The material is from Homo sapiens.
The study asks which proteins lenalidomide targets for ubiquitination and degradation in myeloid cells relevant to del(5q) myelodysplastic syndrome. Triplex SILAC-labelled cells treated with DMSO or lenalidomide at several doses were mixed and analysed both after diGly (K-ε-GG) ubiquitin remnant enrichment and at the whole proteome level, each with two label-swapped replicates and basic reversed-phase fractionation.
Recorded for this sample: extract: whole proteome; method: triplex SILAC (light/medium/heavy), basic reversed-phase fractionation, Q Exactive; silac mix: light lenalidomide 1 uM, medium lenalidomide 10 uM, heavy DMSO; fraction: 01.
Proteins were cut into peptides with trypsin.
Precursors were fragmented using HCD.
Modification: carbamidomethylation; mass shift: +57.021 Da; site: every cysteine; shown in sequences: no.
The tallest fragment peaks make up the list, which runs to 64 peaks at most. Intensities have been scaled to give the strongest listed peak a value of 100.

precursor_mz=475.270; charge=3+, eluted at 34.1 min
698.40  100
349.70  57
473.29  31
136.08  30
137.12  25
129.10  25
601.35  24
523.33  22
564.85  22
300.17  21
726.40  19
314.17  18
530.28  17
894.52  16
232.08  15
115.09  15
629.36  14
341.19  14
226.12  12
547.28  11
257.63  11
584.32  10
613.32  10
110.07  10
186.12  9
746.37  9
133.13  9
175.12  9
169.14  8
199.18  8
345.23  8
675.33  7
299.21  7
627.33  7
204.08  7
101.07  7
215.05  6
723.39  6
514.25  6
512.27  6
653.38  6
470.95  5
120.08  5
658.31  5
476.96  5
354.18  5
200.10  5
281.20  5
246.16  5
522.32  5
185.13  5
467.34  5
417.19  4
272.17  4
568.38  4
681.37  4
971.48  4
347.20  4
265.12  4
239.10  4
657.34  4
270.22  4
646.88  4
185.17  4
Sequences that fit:
#1 ACGKIPVPQQVAR	0.99
Modifications: only the fixed ones; Molecular formula: C61H106N20O17S; Calculated monoisotopic mass: 1422.7766 Da; Explained intensity: 53%; Species: Homo sapiens; Neutral mass: 1422.788 Da; Residues the ladder does not order: A1-C2, G3-K4
What each peak is: 175.12 (y1); 246.16 (y2); 345.23 (y3); 473.29 (y4); 601.35 (y5); 698.40 (y6); 349.70 (y6^2); 894.52 (y8); 232.08 (b2); 417.19 (b4); 530.28 (b5); 627.33 (b6); 314.17 (b6^2); 726.40 (b7); 584.32 (y5-17); 681.37 (y6-17); 341.19 (y6-17^2); 512.27 (b5-18); 204.08 (a2); 186.12 (int. GK); 226.12 (int. PQ); 299.21 (int. GKI); 354.18 (int. PQQ); 101.07 (immonium Q)